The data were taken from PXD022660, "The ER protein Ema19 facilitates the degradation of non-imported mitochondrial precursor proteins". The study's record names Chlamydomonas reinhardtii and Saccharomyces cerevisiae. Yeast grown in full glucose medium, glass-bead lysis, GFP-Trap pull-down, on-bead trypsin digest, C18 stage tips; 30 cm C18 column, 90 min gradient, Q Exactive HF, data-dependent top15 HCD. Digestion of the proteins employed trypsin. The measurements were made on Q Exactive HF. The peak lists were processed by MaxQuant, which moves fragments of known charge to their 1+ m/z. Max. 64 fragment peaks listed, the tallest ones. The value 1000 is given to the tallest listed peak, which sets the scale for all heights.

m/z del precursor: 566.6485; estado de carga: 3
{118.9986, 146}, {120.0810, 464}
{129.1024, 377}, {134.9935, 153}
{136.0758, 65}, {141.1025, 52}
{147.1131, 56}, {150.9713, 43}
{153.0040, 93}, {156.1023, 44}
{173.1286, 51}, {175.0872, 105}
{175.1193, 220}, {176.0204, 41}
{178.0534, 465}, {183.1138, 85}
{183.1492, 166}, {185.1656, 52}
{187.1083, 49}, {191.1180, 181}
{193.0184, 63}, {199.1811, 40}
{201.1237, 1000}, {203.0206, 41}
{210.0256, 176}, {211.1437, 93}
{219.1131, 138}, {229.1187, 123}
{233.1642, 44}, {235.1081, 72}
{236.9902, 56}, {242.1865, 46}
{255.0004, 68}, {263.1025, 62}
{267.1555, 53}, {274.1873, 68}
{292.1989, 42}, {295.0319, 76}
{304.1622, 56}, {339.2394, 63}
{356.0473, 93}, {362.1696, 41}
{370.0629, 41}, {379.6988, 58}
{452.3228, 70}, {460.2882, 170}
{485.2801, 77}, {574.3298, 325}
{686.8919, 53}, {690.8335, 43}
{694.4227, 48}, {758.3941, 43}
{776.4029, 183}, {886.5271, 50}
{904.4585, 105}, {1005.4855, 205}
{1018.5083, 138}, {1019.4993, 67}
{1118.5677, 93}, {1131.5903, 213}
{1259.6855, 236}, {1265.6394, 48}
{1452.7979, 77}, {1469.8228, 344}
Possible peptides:
- DLPLKLNQW[Oxidation]NSVVR - 90%
Mods: oxidation on W9
Precursor error: -1.4 ppm
Share of listed intensity explained: 48%
Bond coverage: 11 of 13
Protein match: Putative proline--tRNA ligase YHR020W (YHR020W, P38708)
Protein's organism: Saccharomyces cerevisiae
Observed mass: 1696.924 Da
Stretches of unproven order: D1-L2, S11-V12
Interpreted peaks: y1 at 175.12 | y2 at 274.19 | y4 at 460.29 | y5 at 574.33 | y6 at 776.40 | y7 at 904.46 | y8 at 1018.51 | y9 at 1131.59 | y10 at 1259.69 | y11++ at 686.89 | y12 at 1469.82 | b2 at 229.12 | y6-H2O at 758.39 | y6-H2O++ at 379.70 | y12-NH3 at 1452.80 | a2 at 201.12 | LP-CO internal at 183.15 | SV internal at 187.11 | LP internal at 211.14 | LK internal at 242.19 | PLK internal at 339.24 | LPLK internal at 452.32 | PLKLNQ internal at 694.42